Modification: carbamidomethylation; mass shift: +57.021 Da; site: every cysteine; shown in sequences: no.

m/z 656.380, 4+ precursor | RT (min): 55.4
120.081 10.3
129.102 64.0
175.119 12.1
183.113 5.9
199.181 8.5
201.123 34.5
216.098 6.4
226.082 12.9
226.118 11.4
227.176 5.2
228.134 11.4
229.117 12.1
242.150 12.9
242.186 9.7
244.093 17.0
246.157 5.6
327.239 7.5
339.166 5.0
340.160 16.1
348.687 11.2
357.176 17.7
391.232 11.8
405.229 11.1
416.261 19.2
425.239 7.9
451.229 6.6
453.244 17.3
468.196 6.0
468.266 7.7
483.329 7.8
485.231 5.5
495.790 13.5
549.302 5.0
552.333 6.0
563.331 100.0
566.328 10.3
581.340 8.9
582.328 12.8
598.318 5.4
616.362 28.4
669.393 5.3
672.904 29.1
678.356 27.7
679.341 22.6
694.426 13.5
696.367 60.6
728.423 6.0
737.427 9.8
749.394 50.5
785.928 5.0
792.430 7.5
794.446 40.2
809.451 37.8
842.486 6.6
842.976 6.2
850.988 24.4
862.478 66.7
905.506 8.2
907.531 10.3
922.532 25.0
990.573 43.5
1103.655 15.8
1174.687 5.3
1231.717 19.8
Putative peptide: DLKPQNLLINELGAIKLADFGLAR, probability 99%
Modifications: none; Elemental formula: C119H200N32O34; Calculated monoisotopic mass: 2621.4905 Da; Intensity explained: 84%; Cleavages seen: 19 of 23; Source protein: Cyclin-dependent kinase 3 (CDK3, Q00526); Location: 127-150; Protein's organism: Homo sapiens; Residues whose order the peaks leave open: D1-L2, K3-Q5, G21-L22
Peak identities:
y5: 563.33
y8: 862.48
b6: 696.37
y7: 749.39
y9: 990.57
y15++: 794.45
b7: 809.45
a2: 201.12
y13++: 672.90
y12++: 616.36
y6: 678.36
b8: 922.53
y16++: 850.99
b6-NH3: 679.34
y12: 1231.72
y4: 416.26
internal-INE: 357.18
internal-PQNL: 453.24
internal-NE: 244.09
internal-PQN: 340.16
y10: 1103.66
y9++: 495.79
internal-LGA: 242.15
internal-NE-H2O: 226.08
b5: 582.33
y1: 175.12
b2: 229.12
internal-NL: 228.13
internal-PQ: 226.12
b6++: 348.69
b7++: 405.23
y17++: 907.53
b10-H2O++: 566.33
Imm-F: 120.08
y14++: 737.43
internal-LK: 242.19
internal-LL-CO: 199.18
b8-NH3: 905.51
b7-NH3: 792.43
internal-NE-CO: 216.10
y10++: 552.33
y14-H2O++: 728.42
y2: 246.16
y11: 1174.69
internal-LL: 227.18
internal-INE-H2O: 339.17
y15-NH3++: 785.93

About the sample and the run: Derived from Homo sapiens. The digestion used trypsin. MS/MS fragmentation: HCD.